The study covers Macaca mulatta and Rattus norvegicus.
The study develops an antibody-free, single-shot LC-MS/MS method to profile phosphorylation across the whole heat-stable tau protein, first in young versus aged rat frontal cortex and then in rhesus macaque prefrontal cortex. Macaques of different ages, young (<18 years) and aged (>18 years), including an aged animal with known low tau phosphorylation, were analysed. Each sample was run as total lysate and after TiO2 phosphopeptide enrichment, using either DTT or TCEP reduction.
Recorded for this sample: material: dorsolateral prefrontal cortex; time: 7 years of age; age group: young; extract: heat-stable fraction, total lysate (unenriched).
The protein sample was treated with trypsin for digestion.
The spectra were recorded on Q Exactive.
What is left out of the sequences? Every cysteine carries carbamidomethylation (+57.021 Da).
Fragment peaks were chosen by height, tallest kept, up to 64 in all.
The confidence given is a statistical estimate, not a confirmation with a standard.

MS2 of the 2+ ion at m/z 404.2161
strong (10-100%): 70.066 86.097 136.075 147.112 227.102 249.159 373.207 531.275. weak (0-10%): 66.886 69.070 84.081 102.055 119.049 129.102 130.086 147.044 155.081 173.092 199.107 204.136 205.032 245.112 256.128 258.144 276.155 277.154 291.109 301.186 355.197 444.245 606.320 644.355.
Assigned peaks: [(70.066, "immonium P"), (84.081, "immonium K-NH3"), (86.097, "immonium L/I"), (102.055, "immonium E"), (129.102, "y1-H2O"), (130.086, "y1-NH3"), (136.075, "immonium Y"), (147.112, "y1"), (199.107, "int(PE-CO)"), (227.102, "int(PE)"), (249.159, "a2"), (256.128, "int(SAP)"), (258.144, "y2-H2O"), (276.155, "y2"), (277.154, "b2"), (355.197, "y3-H2O"), (373.207, "y3"), (444.245, "y4"), (531.275, "y5"), (644.355, "y6")]
Top candidate: YISAPEK [confident, 99%]
Formula: C37H58N8O12
Calculated monoisotopic mass: 806.4174 Da
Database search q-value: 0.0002
Precursor neutral mass: 806.418 Da